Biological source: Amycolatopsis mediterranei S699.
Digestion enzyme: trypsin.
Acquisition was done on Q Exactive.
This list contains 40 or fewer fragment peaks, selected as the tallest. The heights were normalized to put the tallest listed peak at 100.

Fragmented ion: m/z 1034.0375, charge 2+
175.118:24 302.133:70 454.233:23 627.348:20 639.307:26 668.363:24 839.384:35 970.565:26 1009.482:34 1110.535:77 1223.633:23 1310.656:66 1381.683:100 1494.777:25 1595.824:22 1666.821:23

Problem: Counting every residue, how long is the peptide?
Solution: Residue count: 20.

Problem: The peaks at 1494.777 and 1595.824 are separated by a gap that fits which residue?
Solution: The observed gap, 101.047, agrees with the residue mass of threonine (T), 101.048.

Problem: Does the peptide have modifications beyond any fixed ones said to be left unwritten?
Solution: Negative.

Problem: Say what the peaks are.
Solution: [(175.118, "y1 +R"), (639.307, "y5"), (839.384, "y7 +AE"), (1009.482, "y9 +GL"), (1110.535, "y10 +T"), (1223.633, "y11 +L"), (1310.656, "y12 +S"), (1381.683, "y13 +A"), (1494.777, "y14 +L"), (1595.824, "y15 +T"), (302.133, "b3 +TEA"), (454.233, "b5-H2O"), (668.363, "b7-H2O")]

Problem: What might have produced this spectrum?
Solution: TEAVATLASLTGLAESYVDR
ID confidence: near certain, 99%
Competing matches: none close

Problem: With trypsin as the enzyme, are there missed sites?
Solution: There are none.

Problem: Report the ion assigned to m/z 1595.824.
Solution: It is y15 at m/z 1595.824: the last 15 residues (TLASLTGLAESYVDR), charge 1+.

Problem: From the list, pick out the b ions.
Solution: b3.